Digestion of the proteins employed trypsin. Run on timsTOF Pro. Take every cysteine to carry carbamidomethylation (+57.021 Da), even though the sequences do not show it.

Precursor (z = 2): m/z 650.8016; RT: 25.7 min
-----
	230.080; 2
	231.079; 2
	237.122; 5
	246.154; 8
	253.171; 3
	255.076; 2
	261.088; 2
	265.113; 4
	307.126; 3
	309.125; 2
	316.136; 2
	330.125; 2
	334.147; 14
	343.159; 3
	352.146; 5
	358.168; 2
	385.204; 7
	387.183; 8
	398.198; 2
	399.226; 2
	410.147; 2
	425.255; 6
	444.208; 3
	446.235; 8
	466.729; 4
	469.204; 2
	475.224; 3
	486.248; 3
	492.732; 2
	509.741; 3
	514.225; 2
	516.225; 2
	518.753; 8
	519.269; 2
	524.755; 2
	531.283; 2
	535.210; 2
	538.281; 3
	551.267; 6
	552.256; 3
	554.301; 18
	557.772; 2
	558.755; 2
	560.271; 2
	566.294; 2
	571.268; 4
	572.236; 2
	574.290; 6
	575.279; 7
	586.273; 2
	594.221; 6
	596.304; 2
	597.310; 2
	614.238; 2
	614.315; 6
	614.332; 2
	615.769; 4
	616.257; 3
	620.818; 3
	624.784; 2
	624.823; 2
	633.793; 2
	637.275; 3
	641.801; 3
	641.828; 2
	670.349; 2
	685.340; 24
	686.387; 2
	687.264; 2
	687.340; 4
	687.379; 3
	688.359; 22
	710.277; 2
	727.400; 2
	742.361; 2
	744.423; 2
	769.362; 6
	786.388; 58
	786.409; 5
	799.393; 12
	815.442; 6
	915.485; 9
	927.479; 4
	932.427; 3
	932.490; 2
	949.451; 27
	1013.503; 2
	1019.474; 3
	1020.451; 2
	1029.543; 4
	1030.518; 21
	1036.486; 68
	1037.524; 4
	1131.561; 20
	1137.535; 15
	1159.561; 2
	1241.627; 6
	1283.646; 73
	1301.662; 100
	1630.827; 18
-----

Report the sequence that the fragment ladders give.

Given a precursor m/z of 650.8016 and a charge of 2+, the neutral mass equals 1299.589 Da.

y ladder, read from the C-terminal end, beginning with water plus a proton (19.018):
y? 425.255: +406.237 = a gap that this step does not resolve
y? 554.301: +129.046 = E
y? 685.340: +131.039 = M
y? 786.388: +101.048 = T
y? 949.451: +163.063 = Y
y? 1036.486: +87.035 = S
y? 1137.535: +101.049 = T
Delta (MH+ - last y): 163.06 = Y

Series: b; read from: N-terminus; start: a proton (1.007):
b2 265.113: +264.106 = perhaps T + Y (order unknown)
b3 352.146: +87.033 = S
b5 616.257: +264.111 = perhaps T + Y (order unknown)

Reading, N- to C-terminus: YTSYTME<gap 406.237> (unresolved stretches are given as masses).

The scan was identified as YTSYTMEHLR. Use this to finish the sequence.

Gap 406.237 -> HLR (406.244)
Peptide mass: 1299.592 Da (calculated).

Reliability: 99%
Assignments: 1036.49 is y8; 786.39 is y6; 949.45 is y7; 685.34 is y5; 554.30 is y4; 1137.54 is y9; 518.75 is y8++; 425.26 is y3; 769.36 is y6-NH3; 352.15 is b3; 237.12 is a2; 265.11 is b2; 616.26 is b5; 932.43 is y7-NH3; 509.74 is y8-H2O++; 1019.47 is y8-NH3; 475.22 is y7++; 641.80 is precursor-H2O++; 560.27 is y9-H2O++